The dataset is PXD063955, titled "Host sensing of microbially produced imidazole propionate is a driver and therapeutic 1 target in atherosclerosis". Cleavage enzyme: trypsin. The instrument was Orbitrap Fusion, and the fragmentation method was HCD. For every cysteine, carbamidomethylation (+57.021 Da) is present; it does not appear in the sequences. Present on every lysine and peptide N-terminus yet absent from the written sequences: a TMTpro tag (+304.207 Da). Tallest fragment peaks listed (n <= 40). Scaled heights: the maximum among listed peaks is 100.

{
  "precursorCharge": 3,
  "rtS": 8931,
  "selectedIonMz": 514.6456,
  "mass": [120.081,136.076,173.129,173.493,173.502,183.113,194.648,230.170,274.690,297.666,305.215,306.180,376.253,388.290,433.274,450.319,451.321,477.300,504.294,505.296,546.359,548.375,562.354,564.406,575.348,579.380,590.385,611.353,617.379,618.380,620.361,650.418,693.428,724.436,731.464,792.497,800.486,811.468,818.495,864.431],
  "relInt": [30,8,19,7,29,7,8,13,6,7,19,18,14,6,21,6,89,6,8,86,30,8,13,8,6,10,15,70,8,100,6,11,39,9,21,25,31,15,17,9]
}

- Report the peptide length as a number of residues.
  Residues: 8.

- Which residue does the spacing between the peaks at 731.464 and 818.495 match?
  Spacing 87.031 -> serine (S), residue mass 87.032.

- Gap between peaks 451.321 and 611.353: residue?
  The gap is 160.032, which matches cysteine (C) with carbamidomethylation, residue mass 160.031.

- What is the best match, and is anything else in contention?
  AEIISLCK (confident, 99%)

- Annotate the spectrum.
  - y1 +K, 451.321
- y2 +C, 611.353
- y2^2, 306.180
- y3 +L, 724.436
- y4 +S, 811.468
- b1 +A, 376.253
- b2 +E, 505.296
- b3 +I, 618.380
- b4 +I, 731.464
- b5 +S, 818.495
- y2-17^2, 297.666
- b5-18, 800.486
- a2, 477.300
- a3, 590.385
- intact tag, 305.215

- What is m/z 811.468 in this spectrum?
  That peak, m/z 811.468, is y4: the last 4 residues (SLCK), charge 1+.

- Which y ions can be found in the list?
  y1, y2, y3 and y4.

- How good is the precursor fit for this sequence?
  The calculated m/z equals 514.6454; accordingly, the error equals +0.4 ppm.

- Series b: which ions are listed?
  b1, b2, b3, b4 and b5.